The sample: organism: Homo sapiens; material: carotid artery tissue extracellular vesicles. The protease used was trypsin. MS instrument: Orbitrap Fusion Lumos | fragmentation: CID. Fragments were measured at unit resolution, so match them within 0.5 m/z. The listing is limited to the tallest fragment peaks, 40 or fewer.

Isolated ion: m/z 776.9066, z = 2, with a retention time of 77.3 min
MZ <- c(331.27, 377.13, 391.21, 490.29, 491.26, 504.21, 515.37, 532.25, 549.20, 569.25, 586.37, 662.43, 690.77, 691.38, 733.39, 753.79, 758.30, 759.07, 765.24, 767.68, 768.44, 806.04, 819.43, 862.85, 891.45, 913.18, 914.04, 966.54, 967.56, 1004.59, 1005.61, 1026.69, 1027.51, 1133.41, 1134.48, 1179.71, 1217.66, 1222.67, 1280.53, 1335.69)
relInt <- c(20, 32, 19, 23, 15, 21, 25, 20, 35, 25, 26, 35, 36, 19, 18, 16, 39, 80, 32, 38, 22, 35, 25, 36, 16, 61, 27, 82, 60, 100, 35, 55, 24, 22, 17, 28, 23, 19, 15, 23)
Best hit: TAM(diox)NVNDLFLAIAK
Conf.: good, 90%
Mods: dioxidation on M3
Formula: C68H113N17O22S
Monoisotopic mass: 1551.7967 Da
Error: +1.3 ppm
Intensity explained: 33%
Backbone bonds with an ion: 7 of 13
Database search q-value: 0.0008
Order taken from the database: T1-A2, N4-V5, N6-L8, L10-A11, A13-K14
Peak annotations:
331.27 y3
515.37 y5
532.25 b5-NH3
549.20 b5
662.43 y6
690.77 y12 2+
767.68 p-H2O 2+
891.45 b8
1004.59 y9
1005.61 y9 13C
1217.66 y11
1222.67 b11
1335.69 b12